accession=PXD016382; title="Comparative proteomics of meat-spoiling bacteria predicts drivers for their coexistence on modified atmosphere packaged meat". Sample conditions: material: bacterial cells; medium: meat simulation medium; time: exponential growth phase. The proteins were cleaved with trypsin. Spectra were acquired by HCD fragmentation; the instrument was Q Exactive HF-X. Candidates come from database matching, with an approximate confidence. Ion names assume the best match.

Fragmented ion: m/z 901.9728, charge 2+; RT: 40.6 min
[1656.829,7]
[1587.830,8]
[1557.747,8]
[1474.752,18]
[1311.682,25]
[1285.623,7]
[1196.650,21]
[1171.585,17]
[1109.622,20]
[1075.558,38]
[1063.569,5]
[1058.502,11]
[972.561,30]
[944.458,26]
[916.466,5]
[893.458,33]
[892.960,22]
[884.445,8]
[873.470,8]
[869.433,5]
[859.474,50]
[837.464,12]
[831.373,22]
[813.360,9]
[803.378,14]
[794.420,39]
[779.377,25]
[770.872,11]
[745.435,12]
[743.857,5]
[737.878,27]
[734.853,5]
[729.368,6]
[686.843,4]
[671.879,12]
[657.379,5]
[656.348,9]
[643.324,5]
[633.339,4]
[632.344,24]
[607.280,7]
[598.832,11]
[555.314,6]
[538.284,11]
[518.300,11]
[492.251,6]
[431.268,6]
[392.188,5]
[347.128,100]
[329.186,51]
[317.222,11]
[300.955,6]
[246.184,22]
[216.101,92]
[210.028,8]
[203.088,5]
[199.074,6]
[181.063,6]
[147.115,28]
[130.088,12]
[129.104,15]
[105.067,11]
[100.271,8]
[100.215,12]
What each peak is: 216.101 (b2); 329.186 (b3); 859.474 (y8); 794.420 (y14(2+)); 893.458 (precursor-NH3(2+)); 972.561 (y9); 147.115 (y1); 737.878 (y13(2+)); 944.458 (b8); 1311.682 (y12); 779.377 (b14(2+)); 632.344 (y6); 831.373 (b7); 246.184 (y2); 892.960 (precursor-H2O(2+)); 1196.650 (y11); 1109.622 (y10); 1474.752 (y13); 1171.585 (b10); 129.104 (y1-H2O); 803.378 (a7); 130.088 (y1-NH3); 745.435 (y7); 598.832 (y11(2+)); 1058.502 (b9); 770.872 (b14-NH3(2+)); 317.222 (y3); 518.300 (y5); 813.360 (b7-H2O); 656.348 (y12(2+)); 1557.747 (b14); 1587.830 (y14); 1656.829 (b15); 1285.623 (b11); 607.280 (b5); 199.074 (b2-NH3); 729.368 (y13-NH3(2+)); 431.268 (y4); 492.251 (b4); 555.314 (y10(2+)); 734.853 (b13-H2O(2+)); 392.188 (int LYD); 643.324 (b11(2+)); 743.857 (b13(2+)); 916.466 (a8); 686.843 (b12(2+))
Peptide: SQLYDSHININSNAVK
Posterior probability: 0.90
Alternative assignments: none
PTMs: none; Elemental formula: C77H123N23O27; Theoretical neutral mass: 1801.8959 Da; Error: +19.5 ppm; Bond coverage: 14 of 15; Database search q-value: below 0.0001; Residues the ladder does not order: S1-Q2